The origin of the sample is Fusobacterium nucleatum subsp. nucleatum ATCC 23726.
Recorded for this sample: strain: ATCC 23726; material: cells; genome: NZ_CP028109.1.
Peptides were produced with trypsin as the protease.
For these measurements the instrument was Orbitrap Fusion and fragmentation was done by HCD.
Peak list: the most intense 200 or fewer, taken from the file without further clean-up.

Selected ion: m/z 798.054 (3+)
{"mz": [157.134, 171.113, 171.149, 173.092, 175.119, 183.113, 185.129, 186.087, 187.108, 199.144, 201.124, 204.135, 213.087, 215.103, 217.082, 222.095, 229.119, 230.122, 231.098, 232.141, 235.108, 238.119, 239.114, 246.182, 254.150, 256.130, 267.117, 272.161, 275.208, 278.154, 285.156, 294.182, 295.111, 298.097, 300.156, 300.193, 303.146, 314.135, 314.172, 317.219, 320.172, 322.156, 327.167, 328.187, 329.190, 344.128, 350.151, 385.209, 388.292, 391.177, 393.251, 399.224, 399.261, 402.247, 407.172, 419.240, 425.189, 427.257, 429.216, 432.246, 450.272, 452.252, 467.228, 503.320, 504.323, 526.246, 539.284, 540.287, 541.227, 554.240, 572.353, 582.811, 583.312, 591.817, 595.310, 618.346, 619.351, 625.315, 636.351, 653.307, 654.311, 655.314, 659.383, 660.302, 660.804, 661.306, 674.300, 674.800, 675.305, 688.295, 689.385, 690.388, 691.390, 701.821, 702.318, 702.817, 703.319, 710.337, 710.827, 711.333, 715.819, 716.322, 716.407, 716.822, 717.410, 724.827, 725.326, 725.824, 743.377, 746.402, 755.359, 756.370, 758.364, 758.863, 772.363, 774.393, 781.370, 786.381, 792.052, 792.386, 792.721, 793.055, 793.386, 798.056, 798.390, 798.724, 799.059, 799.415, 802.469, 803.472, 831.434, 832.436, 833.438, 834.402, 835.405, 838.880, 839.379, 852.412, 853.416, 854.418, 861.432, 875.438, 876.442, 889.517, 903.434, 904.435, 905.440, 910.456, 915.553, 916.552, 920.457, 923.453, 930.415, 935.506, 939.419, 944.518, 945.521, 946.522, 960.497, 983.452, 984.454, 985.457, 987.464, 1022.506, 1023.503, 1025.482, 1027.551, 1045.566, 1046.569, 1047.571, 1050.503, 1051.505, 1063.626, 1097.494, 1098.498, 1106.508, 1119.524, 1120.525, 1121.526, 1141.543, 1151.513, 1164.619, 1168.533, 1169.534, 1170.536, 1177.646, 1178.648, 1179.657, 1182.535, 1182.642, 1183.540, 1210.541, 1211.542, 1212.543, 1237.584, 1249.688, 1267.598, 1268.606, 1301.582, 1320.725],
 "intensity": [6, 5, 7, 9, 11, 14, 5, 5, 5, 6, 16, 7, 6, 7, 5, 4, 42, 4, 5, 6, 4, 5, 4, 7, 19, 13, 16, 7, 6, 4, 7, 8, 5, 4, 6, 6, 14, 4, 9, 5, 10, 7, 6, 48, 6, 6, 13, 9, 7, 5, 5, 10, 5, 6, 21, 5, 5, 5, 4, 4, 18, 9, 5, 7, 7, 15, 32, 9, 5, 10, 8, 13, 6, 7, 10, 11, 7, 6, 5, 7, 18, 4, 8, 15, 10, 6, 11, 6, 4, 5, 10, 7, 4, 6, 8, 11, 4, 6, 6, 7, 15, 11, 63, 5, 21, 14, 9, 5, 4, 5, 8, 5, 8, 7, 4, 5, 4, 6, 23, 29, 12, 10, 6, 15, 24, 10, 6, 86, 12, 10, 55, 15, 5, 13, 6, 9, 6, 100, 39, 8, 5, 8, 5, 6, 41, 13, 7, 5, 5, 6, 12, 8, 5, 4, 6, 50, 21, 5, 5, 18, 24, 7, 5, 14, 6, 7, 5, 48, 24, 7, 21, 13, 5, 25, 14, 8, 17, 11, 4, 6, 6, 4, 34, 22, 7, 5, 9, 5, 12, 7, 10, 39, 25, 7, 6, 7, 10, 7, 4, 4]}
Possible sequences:
  YRVPNGSEFC[Carbamidomethyl]HTLN[Deamidated]GSGLAVGR	near certain
Elemental formula: C102H158N32O33S
Theoretical neutral mass: 2391.1390 Da
Intensity explained: 39%
Backbone bonds with an ion: 16 of 21
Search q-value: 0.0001
Protein's organism: Fusobacterium nucleatum
Measured neutral mass: 2391.140 Da
Fragment annotation:
716.41: y8
831.43: y9
944.52: y10
1045.57: y11
903.43: b8
1210.54: b10
792.39: parent-H2O+++ isotope
1211.54: b10 isotope
1046.57: y11 isotope
798.39: parent+++ isotope
792.05: parent-H2O+++
945.52: y10 isotope
1050.50: b9
717.41: y8 isotope
832.44: y9 isotope
798.06: parent+++
715.82: b12-H2O++
303.15: b2-NH3
1022.51: a9
724.83: b12++
904.44: b8 isotope
1051.51: b9 isotope
582.81: y12-H2O++
1182.54: a10
792.72: parent-H2O+++ 2nd isotope
674.30: b11++
175.12: y1
716.32: b12-H2O++ isotope
798.72: parent+++ 2nd isotope
1183.54: a10 isotope
320.17: b2
793.06: parent-H2O+++ 3rd isotope
725.33: b12++ isotope
838.88: b14++
572.35: y6
659.38: y7
875.44: a8
591.82: y12++
1212.54: b10 2nd isotope
905.44: b8 2nd isotope
1047.57: y11 2nd isotope
674.80: b11++ isotope
799.06: parent+++ 3rd isotope
232.14: y2
839.38: b14++ isotope
583.31: y12-H2O++ isotope
402.25: y4
939.42: b17++
1023.50: a9 isotope
946.52: y10 2nd isotope
1027.55: y11-H2O
725.82: b12++ 2nd isotope
930.42: b17-H2O++
419.24: b3
987.46: y19++
774.39: b7
876.44: a8 isotope
716.82: b12-H2O++ 2nd isotope
833.44: y9 2nd isotope
467.23: int(HTLN[Deamidated])
675.31: b11++ 2nd isotope
1164.62: y12-H2O
781.37: b13++
772.36: b13-H2O++